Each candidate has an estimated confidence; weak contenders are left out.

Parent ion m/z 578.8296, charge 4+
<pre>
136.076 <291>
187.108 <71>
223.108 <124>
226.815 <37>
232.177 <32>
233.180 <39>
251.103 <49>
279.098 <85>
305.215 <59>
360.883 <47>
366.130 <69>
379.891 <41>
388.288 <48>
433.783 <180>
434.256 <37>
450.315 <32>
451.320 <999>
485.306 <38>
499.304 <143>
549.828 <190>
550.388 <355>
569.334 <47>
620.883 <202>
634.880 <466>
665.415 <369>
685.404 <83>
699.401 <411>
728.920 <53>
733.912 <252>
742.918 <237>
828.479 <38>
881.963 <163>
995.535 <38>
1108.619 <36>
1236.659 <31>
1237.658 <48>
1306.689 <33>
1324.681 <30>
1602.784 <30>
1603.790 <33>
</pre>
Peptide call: (tmtpro)-EK(tmtpro)MTGLESYDVK(tmtpro), 99%
Modified residues: a TMTpro tag on the N-terminus, a TMTpro tag on K2 and a TMTpro tag on K12
Chemical formula: C84[13C]21H173N17[15N]6O31S
Monoisotopic mass: 2311.2915 Da
Share of listed intensity explained: 82%
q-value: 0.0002
Order taken from the database: G5-L6
Fragment matches:
<pre>
136.076 <291> Imm-Y
187.108 <71> ?
223.108 <124> SY-CO internal
226.815 <37> ?
232.177 <32> ?
233.180 <39> ?
251.103 <49> SY internal
279.098 <85> YD internal
305.215 <59> cleaved tag
360.883 <47> ?
366.130 <69> SYD internal
379.891 <41> ?
388.288 <48> ?
433.783 <180> b2(2+)
434.256 <37> b1
450.315 <32> ?
451.320 <999> y1
485.306 <38> ?
499.304 <143> b3(2+)
549.828 <190> b4(2+)
550.388 <355> y2
569.334 <47> b5-H2O(2+)
620.883 <202> ?
634.880 <466> b6(2+)
665.415 <369> y3
685.404 <83> ?
699.401 <411> b7(2+)
728.920 <53> ?
733.912 <252> b8-H2O(2+)
742.918 <237> b8(2+)
828.479 <38> y4
881.963 <163> b10(2+)
995.535 <38> ?
1108.619 <36> ?
1236.659 <31> ?
1237.658 <48> ?
1306.689 <33> ?
1324.681 <30> ?
1602.784 <30> ?
1603.790 <33> ?
</pre>

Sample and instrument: The protease here was trypsin. Instrument: Orbitrap Fusion Lumos.